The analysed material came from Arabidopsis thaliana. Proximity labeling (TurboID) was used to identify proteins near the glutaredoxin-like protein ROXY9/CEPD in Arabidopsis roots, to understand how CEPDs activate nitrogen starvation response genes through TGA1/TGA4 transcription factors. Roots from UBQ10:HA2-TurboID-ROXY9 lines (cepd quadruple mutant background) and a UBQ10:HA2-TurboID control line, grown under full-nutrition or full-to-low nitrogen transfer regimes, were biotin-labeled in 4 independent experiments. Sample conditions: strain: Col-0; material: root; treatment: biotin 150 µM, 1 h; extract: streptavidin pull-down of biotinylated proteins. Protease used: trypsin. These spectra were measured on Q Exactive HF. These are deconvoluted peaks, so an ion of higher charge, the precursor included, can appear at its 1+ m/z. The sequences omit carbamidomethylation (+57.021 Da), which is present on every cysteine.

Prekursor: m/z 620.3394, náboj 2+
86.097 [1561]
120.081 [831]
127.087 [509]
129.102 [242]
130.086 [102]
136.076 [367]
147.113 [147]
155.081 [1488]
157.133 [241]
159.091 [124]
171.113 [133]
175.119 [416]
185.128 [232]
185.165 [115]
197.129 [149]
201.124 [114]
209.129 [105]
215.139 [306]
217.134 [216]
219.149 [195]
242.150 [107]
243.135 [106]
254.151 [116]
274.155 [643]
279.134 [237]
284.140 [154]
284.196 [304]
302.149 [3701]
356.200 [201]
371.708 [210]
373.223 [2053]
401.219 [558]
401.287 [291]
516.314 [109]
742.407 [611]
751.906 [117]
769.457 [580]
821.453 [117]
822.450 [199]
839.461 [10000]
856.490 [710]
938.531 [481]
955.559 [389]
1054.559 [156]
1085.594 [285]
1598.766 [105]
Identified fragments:
175.119,y1 +R
401.287,y3 +LL
516.314,y4 +D
742.407,y6 +PE
371.708,y6^2
839.461,y7 +P
938.531,y8 +V
1085.594,y9 +F
155.081,b2 +GP
302.149,b3 +F
401.219,b4 +V
821.453,y7-18
284.140,b3-18
127.087,a2
274.155,a3
373.223,a4
197.129,internal VP
86.097,imm(L/I)
120.081,imm(F)
Assignment: GPFVPPEDLLR
How sure: 99%
Other possibilities: none
Mods: none
Intensity explained: 80%
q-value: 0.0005